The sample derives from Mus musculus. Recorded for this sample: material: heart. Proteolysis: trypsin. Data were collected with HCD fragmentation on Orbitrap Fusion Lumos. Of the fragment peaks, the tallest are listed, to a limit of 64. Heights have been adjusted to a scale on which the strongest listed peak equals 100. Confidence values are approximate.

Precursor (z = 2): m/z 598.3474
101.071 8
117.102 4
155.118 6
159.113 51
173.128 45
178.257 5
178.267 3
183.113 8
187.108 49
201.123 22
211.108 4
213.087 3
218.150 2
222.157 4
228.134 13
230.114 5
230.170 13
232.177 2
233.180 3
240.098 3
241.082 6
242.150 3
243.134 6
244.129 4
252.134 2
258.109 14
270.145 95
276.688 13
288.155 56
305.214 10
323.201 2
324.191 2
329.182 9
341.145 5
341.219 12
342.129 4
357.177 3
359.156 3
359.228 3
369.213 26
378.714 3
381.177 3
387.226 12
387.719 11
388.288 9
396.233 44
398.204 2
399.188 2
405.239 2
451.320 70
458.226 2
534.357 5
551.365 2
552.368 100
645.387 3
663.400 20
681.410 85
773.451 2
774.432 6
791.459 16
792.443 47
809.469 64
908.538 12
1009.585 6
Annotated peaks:
  101.071 Imm-Q
  159.113 a2
  173.128 int VT-CO
  183.113 int VT-H2O
  187.108 b2
  201.123 int VT
  228.134 int VQ
  230.114 int QE-CO
  240.098 int QE-H2O
  258.109 int QE
  270.145 b3-H2O
  288.155 b3
  305.214 cleaved tag
  329.182 int TVQ
  341.145 int QET-H2O
  357.177 int VQE
  359.156 int QET
  359.228 a4
  369.213 b4-H2O
  387.226 b4
  396.233 y4-H2O(2+)
  405.239 y4(2+)
  451.320 y1
  458.226 int TVQE
  534.357 y2-H2O
  552.368 y2
  663.400 y3-H2O
  681.410 y3
  791.459 y4-H2O
  792.443 y4-NH3
  809.469 y4
  908.538 y5
  1009.585 y6
Proposed peptides: {"SVTVQETK[+304.2071]": "near certain, 99%"}
Elemental formula: C45[13C]7H91N11[15N]2O18 | Theoretical neutral mass: 1194.6781 Da | Cleavages seen: 6 of 7 | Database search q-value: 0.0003 | Measured neutral mass: 1194.680 Da | Order not shown by the fragments: S1-V2